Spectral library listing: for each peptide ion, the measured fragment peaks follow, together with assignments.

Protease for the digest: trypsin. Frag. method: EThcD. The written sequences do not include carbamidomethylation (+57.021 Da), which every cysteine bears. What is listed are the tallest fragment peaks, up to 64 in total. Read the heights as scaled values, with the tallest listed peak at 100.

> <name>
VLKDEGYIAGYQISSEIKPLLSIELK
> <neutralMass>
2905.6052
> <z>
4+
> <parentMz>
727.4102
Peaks
1641.844 <11.0> (c15)
1554.811 <9.3> (c14)
1467.779 <17.7> (c13)
1389.267 <24.9> (c25²⁺)
1350.645 <9.1>
1339.721 <18.6> (z24²⁺)
1332.727 <24.9> (c24²⁺)
1318.704 <10.7>
1275.674 <25.7> (z23²⁺)
1268.706 <41.7> (c23²⁺ iso1)
1268.205 <24.5> (c23²⁺)
1226.640 <31.4> (c11)
1218.662 <40.3> (z22²⁺ iso1)
1218.160 <22.2> (z22²⁺)
1212.164 <32.4> (c22²⁺ iso1)
1211.663 <19.9> (c22²⁺)
1168.147 <19.3> (c21²⁺)
1154.142 <31.1> (z21²⁺ iso1)
1153.640 <17.1> (z21²⁺)
1146.140 <13.2>
1125.631 <33.2> (z20²⁺ iso1)
1125.130 <20.9> (z20²⁺)
1091.575 <40.4>
1090.099 <59.0>
1083.563 <23.3>
1082.089 <100.0>
1081.588 <13.0>
1063.577 <35.9> (c10)
1043.598 <12.6> (z19²⁺)
1024.651 <22.7> (z9)
995.067 <19.0> (y18²⁺)
987.057 <14.2> (z18²⁺)
942.991 <39.2> (c17²⁺ iso1)
942.490 <28.3> (c17²⁺)
935.519 <11.6> (c8)
931.037 <25.1> (y16²⁺)
923.529 <46.9> (z16²⁺ iso1)
923.027 <37.3> (z16²⁺)
912.575 <10.6> (y8)
909.191 <10.1>
893.820 <12.9>
885.948 <15.4> (c16²⁺)
864.436 <10.5>
849.506 <11.0> (y15²⁺)
841.496 <38.4> (z15²⁺)
832.492 <12.0>
822.433 <14.0> (c7)
821.428 <9.7> (c15²⁺)
729.436 <17.0>
720.925 <17.5> (z13²⁺)
677.910 <10.1>
665.686 <11.8> (b18³⁺)
663.713 <9.5> (y18³⁺)
659.371 <15.0> (c6)
602.350 <23.8> (c5)
589.355 <13.4> (y5)
495.269 <30.6> (b9²⁺)
473.308 <22.3> (c4)
459.750 <17.2> (b8²⁺)
457.265 <9.5>
358.281 <12.4> (c3)
314.207 <17.9> (internal-LLS)
201.123 <10.9> (internal-IS)
178.320 <34.7>
END
Probability: 0.99

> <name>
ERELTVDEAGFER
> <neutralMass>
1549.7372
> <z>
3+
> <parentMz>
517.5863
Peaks
1492.707 <17.4>
1393.659 <56.5> (c12)
1392.678 <10.3>
1349.634 <11.3>
1264.618 <14.1> (c11)
1249.579 <25.1> (z11)
1177.595 <8.9>
1120.538 <47.2> (z10)
1117.546 <32.9> (c10)
1060.525 <11.7> (c9)
1052.543 <10.4>
1035.540 <25.1>
1033.555 <31.5>
1025.553 <9.3>
1018.511 <14.5>
1016.519 <26.4>
1007.455 <17.5> (z9)
989.490 <26.6> (c8)
906.409 <10.8> (z8)
860.446 <48.9> (c7)
823.358 <22.5> (y7)
807.338 <14.4> (z7)
782.424 <10.1>
746.375 <53.8>
745.880 <34.9>
745.419 <13.3> (c6)
739.408 <10.4>
728.394 <15.5> (b6)
718.870 <16.7>
710.377 <25.2> (b6-H2O)
708.333 <15.1> (y6)
703.344 <9.4> (z12²⁺)
692.310 <40.4> (z6)
689.355 <16.2>
683.383 <9.2>
661.832 <10.7>
654.327 <12.2>
629.325 <11.7> (b5)
579.287 <47.1> (y5)
563.269 <25.8> (z5)
550.765 <15.1> (b10²⁺)
545.302 <11.0> (c4)
522.253 <76.9> (b9²⁺)
513.249 <13.6> (b9-H2O²⁺)
511.583 <36.5> (parent-H2O³⁺)
508.251 <100.0> (y4)
486.735 <56.8> (b8²⁺)
461.719 <10.8> (y8²⁺)
451.230 <27.0> (y3)
435.211 <18.0> (z3)
432.220 <51.2> (c3)
422.214 <11.8> (b7²⁺)
412.182 <21.2> (y7²⁺)
364.700 <10.2> (b6²⁺)
355.695 <12.7> (b6-H2O²⁺)
304.161 <16.2> (y2)
303.177 <20.3> (c2)
296.124 <10.8>
290.148 <9.0> (y5²⁺)
178.317 <88.4>
148.523 <13.9>
148.514 <17.3>
148.507 <24.5>
148.498 <15.0>
END
Probability: 0.99